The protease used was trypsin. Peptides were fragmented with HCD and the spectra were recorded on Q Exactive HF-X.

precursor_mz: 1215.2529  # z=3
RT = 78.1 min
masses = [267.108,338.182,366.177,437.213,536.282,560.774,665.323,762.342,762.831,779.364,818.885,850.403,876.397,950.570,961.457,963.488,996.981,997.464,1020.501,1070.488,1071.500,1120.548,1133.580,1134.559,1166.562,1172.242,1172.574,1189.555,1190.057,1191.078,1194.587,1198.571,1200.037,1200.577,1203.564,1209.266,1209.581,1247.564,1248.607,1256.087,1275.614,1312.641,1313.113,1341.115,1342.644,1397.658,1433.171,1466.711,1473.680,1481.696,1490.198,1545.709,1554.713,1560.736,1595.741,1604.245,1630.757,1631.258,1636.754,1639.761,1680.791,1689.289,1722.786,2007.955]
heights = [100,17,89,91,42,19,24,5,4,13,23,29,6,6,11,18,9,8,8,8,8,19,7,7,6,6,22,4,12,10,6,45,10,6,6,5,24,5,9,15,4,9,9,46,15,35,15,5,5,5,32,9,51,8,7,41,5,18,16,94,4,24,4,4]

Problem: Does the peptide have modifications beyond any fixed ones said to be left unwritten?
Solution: Yes, the following: acetylation on the N-terminus.

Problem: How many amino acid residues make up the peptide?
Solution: 35 amino acid residues.

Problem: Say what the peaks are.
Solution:
1120.548,y11
560.774,y11^2
762.342,y15^2
1636.754,y16
818.885,y16^2
876.397,y17^2
961.457,y19^2
996.981,y20^2
1070.488,y21^2
1198.571,y23^2
1256.087,y24^2
1312.641,y25^2
1341.115,y26^2
1397.658,y27^2
1433.171,y28^2
1490.198,y29^2
1554.713,y30^2
1604.245,y31^2
1639.761,y32^2
1689.289,y33^2
267.108,b2
366.177,b3
437.213,b4
536.282,b5
665.323,b6
779.364,b7
850.403,b8
963.488,b9
1020.501,b10
1133.580,b11
1248.607,b12
2007.955,b19
1189.555,y23-H2O^2
1190.057,y23-NH3^2
1247.564,y24-NH3^2
1481.696,y29-NH3^2
1545.709,y30-H2O^2
1595.741,y31-NH3^2
1630.757,y32-H2O^2
1631.258,y32-NH3^2
1680.791,y33-NH3^2
338.182,a3
1209.266,parent-H2O^3
1209.581,parent-NH3^3

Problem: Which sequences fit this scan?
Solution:
#1 (ac)-SHVAVENALGLDQQFAGLDLNSSDNQSGGSTASRR, probability 0.99

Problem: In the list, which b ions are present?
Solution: b2, b3, b4, b5, b6, b7, b8, b9, b10, b11, b12 and b19.

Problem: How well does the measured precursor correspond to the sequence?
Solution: Against the calculated m/z of 1215.2492, the error is +3.0 ppm.

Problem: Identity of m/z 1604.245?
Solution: The peak at m/z 1604.245 belongs to y31^2, i.e. the last 31 residues (VENALGLDQQFAGLDLNSSDNQSGGSTASRR), charge 2+.